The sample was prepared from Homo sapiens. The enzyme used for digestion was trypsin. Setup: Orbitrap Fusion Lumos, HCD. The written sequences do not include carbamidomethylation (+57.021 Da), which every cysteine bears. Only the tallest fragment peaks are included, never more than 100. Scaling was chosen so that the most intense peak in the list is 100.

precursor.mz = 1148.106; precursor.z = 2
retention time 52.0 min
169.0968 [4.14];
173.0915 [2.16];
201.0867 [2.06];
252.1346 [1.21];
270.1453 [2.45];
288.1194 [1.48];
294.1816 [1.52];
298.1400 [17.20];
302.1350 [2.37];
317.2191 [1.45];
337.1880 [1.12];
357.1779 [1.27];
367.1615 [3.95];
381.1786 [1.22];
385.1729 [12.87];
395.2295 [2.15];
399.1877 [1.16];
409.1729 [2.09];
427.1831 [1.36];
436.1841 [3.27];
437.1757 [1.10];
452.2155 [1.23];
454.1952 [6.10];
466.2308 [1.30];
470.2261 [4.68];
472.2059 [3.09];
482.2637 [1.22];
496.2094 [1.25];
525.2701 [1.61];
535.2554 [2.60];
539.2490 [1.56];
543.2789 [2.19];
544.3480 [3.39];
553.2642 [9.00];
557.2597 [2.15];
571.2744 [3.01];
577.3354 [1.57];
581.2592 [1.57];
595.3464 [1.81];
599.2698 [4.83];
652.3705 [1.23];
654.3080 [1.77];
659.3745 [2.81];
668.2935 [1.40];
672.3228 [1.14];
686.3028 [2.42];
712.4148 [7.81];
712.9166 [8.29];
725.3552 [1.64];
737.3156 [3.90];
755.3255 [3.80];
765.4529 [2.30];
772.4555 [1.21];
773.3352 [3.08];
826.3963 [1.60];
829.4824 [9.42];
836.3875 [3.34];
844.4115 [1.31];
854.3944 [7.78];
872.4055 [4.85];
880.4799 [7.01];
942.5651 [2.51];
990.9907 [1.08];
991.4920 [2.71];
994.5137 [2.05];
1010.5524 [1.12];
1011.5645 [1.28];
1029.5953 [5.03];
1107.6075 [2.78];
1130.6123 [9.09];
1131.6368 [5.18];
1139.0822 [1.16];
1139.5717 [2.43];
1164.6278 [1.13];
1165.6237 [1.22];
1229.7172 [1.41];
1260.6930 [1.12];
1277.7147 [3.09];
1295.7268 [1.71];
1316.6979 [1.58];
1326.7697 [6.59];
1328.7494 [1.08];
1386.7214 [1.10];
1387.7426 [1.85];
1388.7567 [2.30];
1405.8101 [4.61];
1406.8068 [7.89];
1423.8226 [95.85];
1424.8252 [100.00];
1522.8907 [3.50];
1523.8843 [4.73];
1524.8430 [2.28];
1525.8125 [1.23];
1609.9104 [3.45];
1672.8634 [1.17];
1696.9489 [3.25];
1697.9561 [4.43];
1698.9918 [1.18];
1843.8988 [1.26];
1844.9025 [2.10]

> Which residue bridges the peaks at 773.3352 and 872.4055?
The gap is 99.0703, which matches valine (V), residue mass 99.0684.

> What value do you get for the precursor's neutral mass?
2294.197 Da, found by subtracting 1.00728 from the m/z and multiplying the difference by 2.

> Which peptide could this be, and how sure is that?
TAEPAESSVPPVTSIGIDNLGLK
Probability correct: 99%

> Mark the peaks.
- PA internal, 169.0968
- b2, 173.0915
- AE internal, 201.0867
- AES internal, 288.1194
- VPP internal, 294.1816
- AEP internal, 298.1400
- b3, 302.1350
- y3, 317.2191
- b4-H2O, 381.1786
- PAES internal, 385.1729
- PPVT internal, 395.2295
- b4, 399.1877
- EPAE internal, 427.1831
- b5-H2O, 452.2155
- b5, 470.2261
- PAESS internal, 472.2059
- PPVTS internal, 482.2637
- y5, 544.3480
- a6, 571.2744
- b6-H2O, 581.2592
- PPVTSI internal, 595.3464
- b6, 599.2698
- y6, 659.3745
- b7-H2O, 668.2935
- b7, 686.3028
- y14++, 712.4148
- y14++ isotope, 712.9166
- b8-H2O, 755.3255
- y7, 772.4555
- b8, 773.3352
- y8, 829.4824
- a9, 844.4115
- b9-H2O, 854.3944
- b9, 872.4055
- y9, 942.5651
- y10, 1029.5953
- y12, 1229.7172
- y13, 1326.7697
- y14-H2O, 1405.8101
- y14-NH3, 1406.8068
- y14, 1423.8226
- y14 isotope, 1424.8252
- y15, 1522.8907
- y15 isotope, 1523.8843
- y16, 1609.9104
- y17, 1696.9489
- y17 isotope, 1697.9561

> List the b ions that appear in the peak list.
b2, b3, b4, b5, b6, b7, b8 and b9.